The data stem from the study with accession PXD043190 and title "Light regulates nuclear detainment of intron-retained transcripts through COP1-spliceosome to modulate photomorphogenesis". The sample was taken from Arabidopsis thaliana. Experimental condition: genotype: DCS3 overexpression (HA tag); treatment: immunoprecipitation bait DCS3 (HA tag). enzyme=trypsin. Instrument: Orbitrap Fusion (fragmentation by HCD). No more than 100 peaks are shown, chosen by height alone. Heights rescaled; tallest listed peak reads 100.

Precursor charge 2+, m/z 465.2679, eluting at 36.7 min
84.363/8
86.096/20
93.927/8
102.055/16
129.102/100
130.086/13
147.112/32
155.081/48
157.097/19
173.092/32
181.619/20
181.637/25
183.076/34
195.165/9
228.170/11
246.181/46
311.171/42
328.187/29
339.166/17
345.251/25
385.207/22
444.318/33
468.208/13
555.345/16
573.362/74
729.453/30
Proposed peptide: EAGVEVVVK 0.99
Modified residues: none; Chemical formula: C41H72N10O14; Cleavages seen: 6 of 8; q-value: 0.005; Neutral mass: 928.521 Da
Fragment ions: 102.06 = a1, 129.10 = y1-H2O, 130.09 = y1-NH3, 147.11 = y1, 157.10 = internal GV, 173.09 = a2, 183.08 = b2-H2O, 228.17 = y2-H2O, 246.18 = y2, 328.19 = internal VEV, 339.17 = b4-H2O, 345.25 = y3, 385.21 = internal GVEV, 444.32 = y4, 468.21 = b5-H2O, 555.35 = y5-H2O, 573.36 = y5, 729.45 = y7